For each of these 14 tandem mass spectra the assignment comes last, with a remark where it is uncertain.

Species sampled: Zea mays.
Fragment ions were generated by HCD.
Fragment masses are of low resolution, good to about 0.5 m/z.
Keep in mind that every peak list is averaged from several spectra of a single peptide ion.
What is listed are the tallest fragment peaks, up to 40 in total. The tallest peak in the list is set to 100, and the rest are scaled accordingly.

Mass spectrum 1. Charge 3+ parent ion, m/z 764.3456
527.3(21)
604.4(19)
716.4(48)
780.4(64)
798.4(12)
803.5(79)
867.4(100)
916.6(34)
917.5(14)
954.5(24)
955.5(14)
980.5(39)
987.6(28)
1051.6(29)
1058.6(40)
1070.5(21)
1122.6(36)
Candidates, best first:
1) SSS(+79.97)AIGGSDDLVAALSGM(+15.99)NLSSR - 25%
2) SS(+79.97)SAIGGSDDLVAALSGM(+15.99)NLSSR - 25%
3) SSSAIGGS(+79.97)DDLVAALSGM(+15.99)NLSSR - 20%
4) S(+79.97)SSAIGGSDDLVAALSGM(+15.99)NLSSR - 15%
Localization is not certain.
Identified fragments for the leading candidate: 780.4 -> y7 | 867.4 -> y8 | 980.5 -> y9 | 1051.6 -> y10 | 1122.6 -> y11 | 1070.5 -> b11

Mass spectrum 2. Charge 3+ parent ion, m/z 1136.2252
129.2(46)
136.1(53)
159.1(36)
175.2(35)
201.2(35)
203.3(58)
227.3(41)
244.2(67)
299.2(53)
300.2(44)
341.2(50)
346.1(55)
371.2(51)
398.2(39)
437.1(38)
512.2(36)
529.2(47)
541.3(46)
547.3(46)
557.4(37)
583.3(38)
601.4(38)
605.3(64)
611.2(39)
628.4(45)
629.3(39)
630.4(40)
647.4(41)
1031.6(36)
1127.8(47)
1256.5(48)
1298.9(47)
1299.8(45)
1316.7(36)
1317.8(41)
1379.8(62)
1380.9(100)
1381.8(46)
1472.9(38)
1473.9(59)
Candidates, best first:
1) TEDN(+0.98)SVYSADYVMVSASLGVLQ(+0.98)SDLIQFKPK - 40%
2) TEDN(+0.98)SVYSADYVMVSASLGVLQSDLIQ(+0.98)FKPK - 40%
3) TEDNSVYSADYVMVSASLGVLQ(+0.98)SDLIQ(+0.98)FKPK - 10%
Localization is not certain.
Protein's organism: Zea mays
Identified fragments for the leading candidate: 244.2 -> y2 | 647.4 -> y5 | 1317.8 -> y11 | 1473.9 -> y13 | 1031.6 -> y19²⁺ | 346.1 -> b3 | 129.2 -> y1-H2O | 203.3 -> a2 | 1380.9 -> y25²⁺ or b26²⁺ | 136.1 -> imm. Y

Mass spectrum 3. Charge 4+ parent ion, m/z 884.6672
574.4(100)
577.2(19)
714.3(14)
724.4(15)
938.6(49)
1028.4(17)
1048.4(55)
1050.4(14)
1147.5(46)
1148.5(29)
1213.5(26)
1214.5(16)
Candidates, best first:
1) RPASNM(+15.99)DPYVVTSLIAETTM(+15.99)LWEPSHSNGDGK - 60%
Identified fragments: 577.2 -> y6 | 714.3 -> y7 | 1213.5 -> y11 | 938.6 -> y17²⁺ | 1048.4 -> b9 | 1147.5 -> b10 | 574.4 -> b10²⁺ | 724.4 -> y20-H2O³⁺ | 1148.5 -> b10 13C | 1214.5 -> y11 13C

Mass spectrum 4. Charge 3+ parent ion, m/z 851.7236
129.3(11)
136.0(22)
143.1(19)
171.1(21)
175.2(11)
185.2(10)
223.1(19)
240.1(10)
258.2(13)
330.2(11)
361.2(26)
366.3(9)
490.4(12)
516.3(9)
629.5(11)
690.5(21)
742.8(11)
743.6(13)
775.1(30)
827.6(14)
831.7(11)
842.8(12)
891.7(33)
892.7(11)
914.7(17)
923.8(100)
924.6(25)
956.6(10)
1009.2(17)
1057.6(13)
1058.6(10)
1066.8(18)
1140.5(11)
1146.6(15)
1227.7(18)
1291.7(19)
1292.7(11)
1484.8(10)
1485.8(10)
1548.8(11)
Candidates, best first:
1) VASYDGN(+0.98)PSIGTVSM(+15.99)TEHSIEWR - 99%
Formula: C109H165N29O40S
Intensity explained: 59%
Identified fragments: 175.2 -> y1 | 361.2 -> y2 | 490.4 -> y3 | 690.5 -> y5 | 827.6 -> y6 | 956.6 -> y7 | 1057.6 -> y8 | 1291.7 -> y10 | 1548.8 -> y13 | 775.1 -> y13²⁺ | 831.7 -> y14²⁺ | 923.8 -> y16²⁺ | 1227.7 -> y22²⁺ | 171.1 -> b2 | 258.2 -> b3 | 914.7 -> y16-H2O²⁺ | 1146.6 -> b12-NH3 | 136.0 -> imm. Y | 1058.6 -> y8 13C | 1292.7 -> y10 13C

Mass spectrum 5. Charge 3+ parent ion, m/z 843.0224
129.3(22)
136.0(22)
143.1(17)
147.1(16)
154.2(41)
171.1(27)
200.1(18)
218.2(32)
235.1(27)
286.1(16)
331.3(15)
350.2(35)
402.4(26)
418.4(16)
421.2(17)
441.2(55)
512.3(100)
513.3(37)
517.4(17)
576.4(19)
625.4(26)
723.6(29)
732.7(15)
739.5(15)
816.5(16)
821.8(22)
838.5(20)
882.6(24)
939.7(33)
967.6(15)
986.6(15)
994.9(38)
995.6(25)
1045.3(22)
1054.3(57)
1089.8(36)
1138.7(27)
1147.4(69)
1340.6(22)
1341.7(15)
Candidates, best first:
1) SM(+15.99)DATQNGQTHDEEEDFGTGTIK - 99%
Formula: C101H155N29O45S
Intensity explained: 42%
Identified fragments: 147.1 -> y1 | 418.4 -> y4 | 576.4 -> y6 | 723.6 -> y7 | 838.5 -> y8 | 967.6 -> y9 | 1340.6 -> y12 | 739.5 -> y13²⁺ | 882.6 -> y16²⁺ | 939.7 -> y17²⁺ | 1054.3 -> y19²⁺ | 1089.8 -> y20²⁺ | 1147.4 -> y21²⁺ | 235.1 -> b2 | 350.2 -> b3 | 421.2 -> b4 | 1341.7 -> y12 13C

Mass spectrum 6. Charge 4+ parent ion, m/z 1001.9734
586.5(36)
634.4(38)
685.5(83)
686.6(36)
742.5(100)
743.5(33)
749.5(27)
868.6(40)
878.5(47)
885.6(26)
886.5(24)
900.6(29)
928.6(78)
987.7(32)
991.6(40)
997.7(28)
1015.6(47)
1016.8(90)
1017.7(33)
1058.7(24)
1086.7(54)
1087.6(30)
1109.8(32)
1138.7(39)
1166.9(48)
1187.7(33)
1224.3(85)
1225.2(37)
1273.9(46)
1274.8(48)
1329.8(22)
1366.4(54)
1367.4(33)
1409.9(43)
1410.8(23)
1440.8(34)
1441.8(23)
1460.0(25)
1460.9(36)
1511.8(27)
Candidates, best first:
1) RLTNTVGWSATSGQVDNWVYEEANSTFIEDEAMRK - 99%
Formula: C173H262N48O60S
Intensity explained: 82%
Identified fragments: 634.4 -> y5 | 749.5 -> y6 | 878.5 -> y7 | 991.6 -> y8 | 1138.7 -> y9 | 1440.8 -> y12 | 1511.8 -> y13 | 1016.8 -> y17²⁺ | 1109.8 -> y18²⁺ | 1166.9 -> y19²⁺ | 1224.3 -> y20²⁺ | 1273.9 -> y21²⁺ | 1366.4 -> y23²⁺ | 1409.9 -> y24²⁺ | 586.5 -> b5 | 685.5 -> b6 | 742.5 -> b7 | 928.6 -> b8 | 1015.6 -> b9 | 1086.7 -> b10 | 1187.7 -> b11 | 1274.8 -> b12 | 987.7 -> b18²⁺ | 900.6 -> a8 | 1058.7 -> a10 | 885.6 -> y15²⁺ or b17-H2O²⁺ | 1460.0 -> y25²⁺ or b14 | 686.6 -> b6 13C | 743.5 -> b7 13C | 1087.6 -> b10 13C

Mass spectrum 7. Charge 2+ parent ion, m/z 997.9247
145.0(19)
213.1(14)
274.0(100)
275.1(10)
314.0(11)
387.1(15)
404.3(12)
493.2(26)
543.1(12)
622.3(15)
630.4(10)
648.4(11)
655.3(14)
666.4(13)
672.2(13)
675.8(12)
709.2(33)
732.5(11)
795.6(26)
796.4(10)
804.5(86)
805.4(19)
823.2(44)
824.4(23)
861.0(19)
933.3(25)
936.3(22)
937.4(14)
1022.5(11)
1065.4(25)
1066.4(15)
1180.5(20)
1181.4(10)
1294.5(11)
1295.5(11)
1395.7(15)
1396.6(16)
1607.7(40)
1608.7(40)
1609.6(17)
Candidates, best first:
1) SGELPDTN(+0.98)DEINSESSSGR - 60%
2) SGELPDTNDEIN(+0.98)SESSSGR - 40%
Localization is not certain.
Identified fragments for the leading candidate: 493.2 -> y5 | 622.3 -> y6 | 709.2 -> y7 | 823.2 -> y8 | 936.3 -> y9 | 1065.4 -> y10 | 1180.5 -> y11 | 1295.5 -> y12 | 648.4 -> y12²⁺ | 1396.6 -> y13 | 804.5 -> y15²⁺ | 145.0 -> b2 | 274.0 -> b3 | 387.1 -> b4 | 672.2 -> a7 | 824.4 -> y8 13C | 937.4 -> y9 13C | 1066.4 -> y10 13C | 1181.4 -> y11 13C

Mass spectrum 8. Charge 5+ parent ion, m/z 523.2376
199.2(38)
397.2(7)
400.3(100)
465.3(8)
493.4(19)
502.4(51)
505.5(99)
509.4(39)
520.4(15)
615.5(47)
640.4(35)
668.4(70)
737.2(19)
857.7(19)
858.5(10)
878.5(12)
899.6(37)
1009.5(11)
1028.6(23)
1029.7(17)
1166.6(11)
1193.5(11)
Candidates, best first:
1) RNEHMPEDMFC(+57.02)HEFHLVDLR - 90%
Formula: C112H166N34O33S3
Intensity explained: 83%
Identified fragments: 502.4 -> y4 | 615.5 -> y5 | 899.6 -> y7 | 1028.6 -> y8 | 737.2 -> y11²⁺ | 400.3 -> b3 | 668.4 -> b5 | 1009.5 -> b8 | 505.5 -> b8²⁺ | 857.7 -> b13²⁺ | 520.4 -> b4-NH3 | 509.4 -> a4 | 640.4 -> a5 | 1029.7 -> y8 13C

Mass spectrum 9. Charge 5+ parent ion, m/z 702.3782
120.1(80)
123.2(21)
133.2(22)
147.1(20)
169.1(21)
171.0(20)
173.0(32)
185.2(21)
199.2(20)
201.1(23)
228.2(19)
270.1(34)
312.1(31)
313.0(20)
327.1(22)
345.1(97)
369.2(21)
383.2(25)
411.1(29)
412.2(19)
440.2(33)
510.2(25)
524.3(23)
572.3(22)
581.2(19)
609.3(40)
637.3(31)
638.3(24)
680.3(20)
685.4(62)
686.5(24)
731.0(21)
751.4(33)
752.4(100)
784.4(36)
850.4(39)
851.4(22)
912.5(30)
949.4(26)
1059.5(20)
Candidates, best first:
1) VGLVAPVDVVVPPGN(+0.98)TGLDPSQ(+0.98)TSFFQVLNIPTK - 85%
Formula: C161H255N37O50
Intensity explained: 54%
Protein's organism: Zea mays
Identified fragments: 147.1 -> y1 | 345.1 -> y3 | 173.0 -> y3²⁺ | 572.3 -> y5 | 685.4 -> y6 | 784.4 -> y7 | 912.5 -> y8 | 1059.5 -> y9 | 270.1 -> b3 | 369.2 -> b4 | 185.2 -> b4²⁺ | 440.2 -> b5 | 751.4 -> b8 | 850.4 -> b9 | 327.1 -> y3-H2O | 949.4 -> b10 or b20²⁺ | 120.1 -> imm. F | 686.5 -> y6 13C | 851.4 -> b9 13C

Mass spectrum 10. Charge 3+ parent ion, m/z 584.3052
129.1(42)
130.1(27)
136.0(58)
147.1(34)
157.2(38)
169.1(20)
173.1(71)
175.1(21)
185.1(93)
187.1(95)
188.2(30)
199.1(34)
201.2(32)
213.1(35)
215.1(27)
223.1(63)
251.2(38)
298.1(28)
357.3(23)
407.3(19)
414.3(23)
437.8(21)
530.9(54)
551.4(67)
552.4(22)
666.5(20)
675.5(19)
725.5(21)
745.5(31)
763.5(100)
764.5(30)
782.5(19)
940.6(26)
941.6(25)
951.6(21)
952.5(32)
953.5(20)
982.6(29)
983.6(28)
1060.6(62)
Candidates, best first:
1) VLSYLDPAEPN(+0.98)HGPLK - 99%
Formula: C80H123N19O25
Intensity explained: 48%
Identified fragments: 147.1 -> y1 | 357.3 -> y3 | 414.3 -> y4 | 551.4 -> y5 | 666.5 -> y6 | 763.5 -> y7 | 1060.6 -> y10 | 530.9 -> y10²⁺ | 213.1 -> b2 | 129.1 -> y1-H2O | 745.5 -> y7-H2O | 437.8 -> y8-H2O²⁺ | 185.1 -> a2 | 136.0 -> imm. Y | 552.4 -> y5 13C | 764.5 -> y7 13C

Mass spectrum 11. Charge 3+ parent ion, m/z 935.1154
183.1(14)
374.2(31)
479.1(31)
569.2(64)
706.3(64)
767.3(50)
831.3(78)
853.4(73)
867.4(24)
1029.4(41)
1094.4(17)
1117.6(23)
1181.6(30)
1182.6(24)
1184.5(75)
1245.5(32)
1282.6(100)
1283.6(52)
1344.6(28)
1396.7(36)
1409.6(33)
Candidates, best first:
1) VLQHDLFTNDVIYSEVVFDM(+15.99)GSMK - 45%
2) VLQHDLFTNDVIYSEVVFDMGSM(+15.99)K - 45%
Localization is not certain.
Identified fragments for the leading candidate: 183.1 -> y3²⁺ | 569.2 -> y5 | 831.3 -> y7 | 1029.4 -> y9 | 1245.5 -> y11 | 706.3 -> b6 | 853.4 -> b7 | 1282.6 -> b11 | 1283.6 -> b11 13C

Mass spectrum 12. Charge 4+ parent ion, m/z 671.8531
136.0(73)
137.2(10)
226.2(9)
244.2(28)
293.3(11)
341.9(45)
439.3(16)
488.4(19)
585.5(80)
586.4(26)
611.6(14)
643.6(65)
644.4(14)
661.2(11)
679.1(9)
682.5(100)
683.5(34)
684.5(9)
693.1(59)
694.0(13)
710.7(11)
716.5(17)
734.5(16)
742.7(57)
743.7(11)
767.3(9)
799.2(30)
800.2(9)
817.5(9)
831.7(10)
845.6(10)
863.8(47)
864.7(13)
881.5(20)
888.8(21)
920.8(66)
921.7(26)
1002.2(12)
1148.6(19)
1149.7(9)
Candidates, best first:
1) RM(+15.99)LETSFPGIHVVLENYPPPFPK - 99%
Formula: C126H190N30O33S
Intensity explained: 80%
Identified fragments: 244.2 -> y2 | 488.4 -> y4 | 585.5 -> y5 | 293.3 -> y5²⁺ | 682.5 -> y6 | 341.9 -> y6²⁺ | 845.6 -> y7 | 734.5 -> b6 | 881.5 -> b7 | 1148.6 -> b10 | 643.6 -> b11²⁺ | 693.1 -> b12²⁺ | 742.7 -> b13²⁺ | 799.2 -> b14²⁺ | 863.8 -> b15²⁺ | 920.8 -> b16²⁺ | 1002.2 -> b17²⁺ | 226.2 -> y2-H2O | 716.5 -> b6-H2O | 136.0 -> imm. Y | 586.4 -> y5 13C | 683.5 -> y6 13C | 1149.7 -> b10 13C

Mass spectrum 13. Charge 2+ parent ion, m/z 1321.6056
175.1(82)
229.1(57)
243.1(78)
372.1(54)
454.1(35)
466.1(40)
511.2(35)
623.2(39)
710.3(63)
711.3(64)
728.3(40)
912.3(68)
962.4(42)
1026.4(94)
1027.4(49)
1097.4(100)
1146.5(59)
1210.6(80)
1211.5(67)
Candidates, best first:
1) VENQEGVAN(+0.98)FDDILANSDAFM(+15.99)VAR - 45%
2) VEN(+0.98)QEGVANFDDILANSDAFM(+15.99)VAR - 25%
3) VENQ(+0.98)EGVANFDDILANSDAFM(+15.99)VAR - 15%
Localization is not certain.
Identified fragments for the leading candidate: 175.1 -> y1 | 710.3 -> y6 | 912.3 -> y8 | 1026.4 -> y9 | 1097.4 -> y10 | 1210.6 -> y11 | 229.1 -> b2 | 454.1 -> b4-NH3 | 728.3 -> a7 | 1027.4 -> y9 13C | 1211.5 -> y11 13C

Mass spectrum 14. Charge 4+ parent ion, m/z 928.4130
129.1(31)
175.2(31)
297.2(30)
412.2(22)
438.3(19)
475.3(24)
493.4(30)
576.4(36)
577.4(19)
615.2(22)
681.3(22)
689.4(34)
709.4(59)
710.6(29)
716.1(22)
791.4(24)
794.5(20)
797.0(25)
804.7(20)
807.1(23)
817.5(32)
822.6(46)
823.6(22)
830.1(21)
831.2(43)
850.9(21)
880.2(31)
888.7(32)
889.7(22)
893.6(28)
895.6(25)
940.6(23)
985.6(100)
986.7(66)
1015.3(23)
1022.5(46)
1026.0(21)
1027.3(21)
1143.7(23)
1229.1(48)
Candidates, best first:
1) RPSAPTVIAETDDTANDTN(+0.98)GEDS(+79.97)EGTPAQLTTAQR - 30%
2) RPSAPTVIAETDDT(+79.97)ANDTN(+0.98)GEDSEGTPAQLTTAQR - 20%
3) RPSAPTVIAETDDTANDT(+79.97)N(+0.98)GEDSEGTPAQLTTAQR - 15%
4) RPSAPTVIAET(+79.97)DDTANDTN(+0.98)GEDSEGTPAQLTTAQR - 15%
Localization is not certain.
Identified fragments for the leading candidate: 175.2 -> y1 | 475.3 -> y4 | 576.4 -> y5 | 689.4 -> y6 | 817.5 -> y7 | 888.7 -> y8 | 985.6 -> y9 | 493.4 -> y9²⁺ | 1143.7 -> y11 | 412.2 -> b4 | 709.4 -> b7 | 822.6 -> b8 | 893.6 -> b9 | 1022.5 -> b10 | 129.1 -> a1 | 794.5 -> a8 | 710.6 -> b7 13C | 823.6 -> b8 13C | 889.7 -> y8 13C | 986.7 -> y9 13C